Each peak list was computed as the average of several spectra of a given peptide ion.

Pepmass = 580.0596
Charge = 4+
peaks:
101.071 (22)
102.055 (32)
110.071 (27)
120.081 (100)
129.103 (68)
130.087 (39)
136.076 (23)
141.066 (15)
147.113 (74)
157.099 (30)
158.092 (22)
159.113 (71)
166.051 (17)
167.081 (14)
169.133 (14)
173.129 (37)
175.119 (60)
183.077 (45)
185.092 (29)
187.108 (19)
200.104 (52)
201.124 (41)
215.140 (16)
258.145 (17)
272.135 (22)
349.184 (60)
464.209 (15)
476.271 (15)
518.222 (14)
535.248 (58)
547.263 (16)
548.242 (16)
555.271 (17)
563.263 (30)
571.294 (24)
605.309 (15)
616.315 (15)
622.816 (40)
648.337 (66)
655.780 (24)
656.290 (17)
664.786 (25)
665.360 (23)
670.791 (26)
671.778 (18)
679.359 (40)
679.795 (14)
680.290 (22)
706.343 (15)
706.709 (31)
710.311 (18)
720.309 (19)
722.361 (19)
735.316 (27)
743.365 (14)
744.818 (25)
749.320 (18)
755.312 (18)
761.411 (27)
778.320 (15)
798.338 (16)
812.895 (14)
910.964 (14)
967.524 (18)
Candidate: AQPSLEAIAALKPDLIIADSSR with a potassium ion in place of a proton (+37.956 Da); the site is not settled
Confidence: 99%
Source protein: Fe(3+) dicitrate-binding periplasmic protein FecB (fecB, P15028); Location: 88-109
Assignments:
mz,ion
648.337,y6
175.119,y1
349.184,y3
535.248,y5
200.104,b2
183.077,b2-NH3
706.709,y20^3
735.316,b7
761.411,y7
158.092,y1-NH3
101.071,immonium Q
722.361,b14^2
967.524,y18^2
616.315,b12^2
464.209,y4
518.222,y5-NH3
910.964,y17^2

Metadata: This sample is of Escherichia coli origin. Spectra were acquired by HCD fragmentation.